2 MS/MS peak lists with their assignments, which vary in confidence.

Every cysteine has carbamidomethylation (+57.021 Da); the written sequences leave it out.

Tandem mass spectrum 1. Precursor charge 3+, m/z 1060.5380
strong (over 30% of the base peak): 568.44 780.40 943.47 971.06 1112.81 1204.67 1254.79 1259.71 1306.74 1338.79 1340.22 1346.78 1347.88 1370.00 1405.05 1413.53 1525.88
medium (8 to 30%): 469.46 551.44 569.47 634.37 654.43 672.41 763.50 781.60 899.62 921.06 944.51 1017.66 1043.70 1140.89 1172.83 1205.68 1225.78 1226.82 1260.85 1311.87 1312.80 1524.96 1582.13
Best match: LGVTADDVKNVIIWGNHSSTQYPDVNHAK with an M+1 precursor [75%] or LGVTADDVKNVIIWGN[Deamidated]HSSTQYPDVNHAK [10%]
The 1 Da shift has two readings: isotope or deamidation.
Observed mass: 3178.592 Da (M+1 peak)
Interpreted peaks under the best match: 780.40 (y7), 1346.78 (y12), 568.44 (y5), 1338.79 (b13), 1259.71 (y11), 1347.88 (y12 13C), 943.47 (y8), 1204.67 (y21++), 1112.81 (b11), 1405.05 (y25++), 921.06 (y16++), 1225.78 (b12), 1524.96 (b14), 1140.89 (y20++), 1311.87 (y23++), 944.51 (y8 13C), 672.41 (b7), 551.44 (y5-NH3), 569.47 (y5 13C), 1172.83 (y10), 1260.85 (y11 13C), 1226.82 (b12 13C), 899.62 (b9), 654.43 (b7-H2O), 469.46 (y4)

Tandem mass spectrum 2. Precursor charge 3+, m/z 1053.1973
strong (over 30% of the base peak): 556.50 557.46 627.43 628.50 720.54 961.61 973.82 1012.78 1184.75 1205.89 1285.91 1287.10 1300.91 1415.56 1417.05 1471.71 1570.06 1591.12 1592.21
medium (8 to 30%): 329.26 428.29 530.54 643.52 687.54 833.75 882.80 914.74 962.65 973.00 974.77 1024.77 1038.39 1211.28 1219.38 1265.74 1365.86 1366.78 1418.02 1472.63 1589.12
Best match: SKIVEYLQSYDEITAMTGDGVNDAPALKK with an M+1 precursor [45%] or SKIVEYLQ[Deamidated]SYDEITAMTGDGVNDAPALKK [35%]
The 1 Da shift has two readings: isotope or deamidation.
Observed mass: 3156.570 Da (M+1 peak)
Interpreted peaks under the best match: 1012.78 (y10), 1471.71 (y27++), 973.82 (y19++), 1285.91 (y13), 627.43 (y6), 1300.91 (y24++), 1184.75 (y12), 961.61 (b8), 720.54 (b6), 1417.05 (y14), 556.50 (y5), 1287.10 (y13 13C), 428.29 (b4), 833.75 (b7), 329.26 (b3), 643.52 (y13++ or y19-H2O+++), 962.65 (b8 13C), 1418.02 (y14 13C), 1589.12 (y16), 1265.74 (b23++), 1219.38 (y23++), 530.54 (y16+++)

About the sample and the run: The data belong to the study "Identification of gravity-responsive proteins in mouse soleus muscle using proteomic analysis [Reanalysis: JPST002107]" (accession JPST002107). Taxonomy: Mus musculus. The digest was prepared with trypsin. Instrument: LTQ Orbitrap Elite (fragmentation by CID). Fragments were measured at unit resolution, so match them within 0.5 m/z.